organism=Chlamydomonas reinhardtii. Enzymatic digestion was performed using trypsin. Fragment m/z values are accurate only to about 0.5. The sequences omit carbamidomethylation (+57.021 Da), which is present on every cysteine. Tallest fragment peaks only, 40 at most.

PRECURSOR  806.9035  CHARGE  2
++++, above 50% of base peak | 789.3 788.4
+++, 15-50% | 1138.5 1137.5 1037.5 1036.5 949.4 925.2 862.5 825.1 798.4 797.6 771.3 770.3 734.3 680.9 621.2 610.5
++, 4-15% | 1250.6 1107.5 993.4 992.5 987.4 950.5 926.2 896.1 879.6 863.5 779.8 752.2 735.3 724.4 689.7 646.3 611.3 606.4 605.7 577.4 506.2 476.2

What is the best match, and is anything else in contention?
FSQLTSSQLDTVMR (prob. 0.99)

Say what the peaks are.
476.2 b4; 506.2 y4; 577.4 b5; 621.2 y5; 646.3 b6-H2O; 689.7 y12^2; 734.3 y6; 735.3 y6 M+1; 862.5 y7; 863.5 y7 M+1; 949.4 y8; 950.5 y8 M+1; 992.5 b9; 993.4 b9 M+1; 1036.5 y9; 1037.5 y9 M+1; 1107.5 b10; 1137.5 y10; 1138.5 y10 M+1; 1250.6 y11